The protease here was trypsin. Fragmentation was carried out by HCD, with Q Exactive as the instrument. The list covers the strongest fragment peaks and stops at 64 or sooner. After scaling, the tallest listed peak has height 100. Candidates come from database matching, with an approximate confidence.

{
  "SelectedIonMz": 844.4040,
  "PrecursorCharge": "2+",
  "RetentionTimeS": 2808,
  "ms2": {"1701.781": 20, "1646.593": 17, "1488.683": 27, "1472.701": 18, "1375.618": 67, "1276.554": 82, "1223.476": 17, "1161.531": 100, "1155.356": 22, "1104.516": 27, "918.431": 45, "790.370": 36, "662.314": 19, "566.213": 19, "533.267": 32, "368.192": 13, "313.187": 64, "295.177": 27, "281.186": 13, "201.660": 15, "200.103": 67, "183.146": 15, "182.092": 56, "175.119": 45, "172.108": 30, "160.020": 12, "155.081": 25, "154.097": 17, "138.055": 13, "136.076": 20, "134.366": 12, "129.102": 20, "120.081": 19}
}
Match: QAIVDGWQQEQTER
Conf.: 0.99
Mods: none
Precursor mass error: -1.6 ppm
Share of listed intensity explained: 67%
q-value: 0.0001
Order not fixed by the main ion series: Q1-A2, Q11-E13
Peaks accounted for: a2 at 172.108, y1 at 175.119, b2-18 at 182.092, b2 at 200.103, b3-18 at 295.177, b3 at 313.187, y4 at 533.267, y5 at 662.314, y6 at 790.370, y7 at 918.431, y8 at 1104.516, y9 at 1161.531, y10 at 1276.554, y11 at 1375.618